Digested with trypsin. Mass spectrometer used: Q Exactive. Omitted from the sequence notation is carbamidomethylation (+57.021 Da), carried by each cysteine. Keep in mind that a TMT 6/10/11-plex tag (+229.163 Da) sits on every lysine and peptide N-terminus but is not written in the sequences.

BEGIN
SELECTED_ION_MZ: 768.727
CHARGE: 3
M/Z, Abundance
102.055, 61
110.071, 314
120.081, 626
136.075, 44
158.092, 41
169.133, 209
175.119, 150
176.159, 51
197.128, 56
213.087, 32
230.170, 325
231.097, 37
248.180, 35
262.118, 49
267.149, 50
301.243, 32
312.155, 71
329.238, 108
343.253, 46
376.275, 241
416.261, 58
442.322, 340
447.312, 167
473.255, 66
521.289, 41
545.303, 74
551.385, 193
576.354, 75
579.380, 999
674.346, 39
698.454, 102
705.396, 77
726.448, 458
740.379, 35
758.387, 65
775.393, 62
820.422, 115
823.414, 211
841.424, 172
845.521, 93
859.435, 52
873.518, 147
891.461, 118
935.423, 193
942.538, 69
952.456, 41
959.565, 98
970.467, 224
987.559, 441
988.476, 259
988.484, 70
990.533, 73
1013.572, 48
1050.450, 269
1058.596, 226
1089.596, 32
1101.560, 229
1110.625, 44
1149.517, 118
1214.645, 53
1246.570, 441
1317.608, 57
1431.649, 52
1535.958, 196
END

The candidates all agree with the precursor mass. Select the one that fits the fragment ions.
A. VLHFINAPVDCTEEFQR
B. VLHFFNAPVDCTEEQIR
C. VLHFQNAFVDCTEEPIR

The answer is B. Per candidate, the matched b and y ions number 6 for A, 19 for B and 6 for C.

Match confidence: high
Assigned peaks:
| m/z | ion |
|---|---|
| 175.12 | y1 |
| 416.26 | y3 |
| 545.30 | y4 |
| 674.35 | y5 |
| 775.39 | y6 |
| 935.42 | y7 |
| 1050.45 | y8 |
| 1149.52 | y9 |
| 1246.57 | y10 |
| 1317.61 | y11 |
| 1431.65 | y12 |
| 988.48 | y16 2+ |
| 329.24 | b1 |
| 442.32 | b2 |
| 579.38 | b3 |
| 726.45 | b4 |
| 873.52 | b5 |
| 987.56 | b6 |
| 1058.60 | b7 |
| 158.09 | y1-NH3 |
| 521.29 | b7-NH3 2+ |
| 301.24 | a1 |
| 551.39 | a3 |
| 698.45 | a4 |
| 845.52 | a5 |
| 959.57 | a6 |
| 169.13 | internal PV-CO |
| 197.13 | internal PV |
| 213.09 | internal TE-H2O |
| 231.10 | internal TE |
| 262.12 | internal FN |
| 312.16 | internal PVD |
| 102.06 | immonium E |
| 110.07 | immonium H |
| 120.08 | immonium F |
| 230.17 | intact tag |